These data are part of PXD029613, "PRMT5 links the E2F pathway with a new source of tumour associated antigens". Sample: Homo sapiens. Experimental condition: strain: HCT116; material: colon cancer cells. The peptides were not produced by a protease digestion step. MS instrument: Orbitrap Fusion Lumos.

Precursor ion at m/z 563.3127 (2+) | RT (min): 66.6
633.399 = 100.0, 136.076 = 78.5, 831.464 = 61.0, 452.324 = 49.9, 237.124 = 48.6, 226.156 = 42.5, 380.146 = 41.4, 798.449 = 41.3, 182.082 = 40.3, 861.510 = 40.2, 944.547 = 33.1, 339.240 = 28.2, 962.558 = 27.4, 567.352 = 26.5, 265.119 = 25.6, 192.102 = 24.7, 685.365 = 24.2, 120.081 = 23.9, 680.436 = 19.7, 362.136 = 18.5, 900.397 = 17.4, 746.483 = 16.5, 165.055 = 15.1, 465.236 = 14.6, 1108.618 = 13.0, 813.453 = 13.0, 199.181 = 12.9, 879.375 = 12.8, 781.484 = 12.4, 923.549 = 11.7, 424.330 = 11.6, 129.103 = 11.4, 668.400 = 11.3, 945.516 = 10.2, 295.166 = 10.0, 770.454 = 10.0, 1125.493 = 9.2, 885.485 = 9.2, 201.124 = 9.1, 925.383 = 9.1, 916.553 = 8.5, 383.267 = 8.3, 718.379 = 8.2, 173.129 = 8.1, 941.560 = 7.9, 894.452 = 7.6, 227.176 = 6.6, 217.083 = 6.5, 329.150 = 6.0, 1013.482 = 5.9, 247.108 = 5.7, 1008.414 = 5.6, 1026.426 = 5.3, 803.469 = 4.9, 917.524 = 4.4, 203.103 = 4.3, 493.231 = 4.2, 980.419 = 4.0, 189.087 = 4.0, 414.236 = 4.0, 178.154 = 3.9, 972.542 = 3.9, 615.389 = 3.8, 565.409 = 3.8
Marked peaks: 136.076 -> imm(Y), 182.082 -> y1, 189.087 -> int TD-CO, 199.181 -> int II-CO, 217.083 -> int TD, 226.156 -> int PK, 227.176 -> int II, 237.124 -> a2, 247.108 -> b2-H2O, 265.119 -> b2, 295.166 -> y2, 339.240 -> int IPK, 362.136 -> b3-H2O, 380.146 -> b3, 452.324 -> int IPKI, 465.236 -> a4, 493.231 -> b4, 633.399 -> y5, 718.379 -> b6, 746.483 -> y6, 803.469 -> a7, 813.453 -> b7-H2O, 831.464 -> b7, 861.510 -> y7, 916.553 -> a8, 944.547 -> b8, 962.558 -> y8
Peptide candidates:
1. YTDIPKIIY - 99%
Formula: C55H84N10O15
Calculated monoisotopic mass: 1124.6118 Da
Precursor mass error: -0.8 ppm
Explained intensity: 64%
Backbone bonds with an ion: 7 of 8
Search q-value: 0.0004
Source protein: Regulator of telomere elongation helicase 1 (RTEL1, Q9NZ71)
Organism: Homo sapiens
Precursor neutral mass: 1124.611 Da
Residues the ladder does not order: P5-K6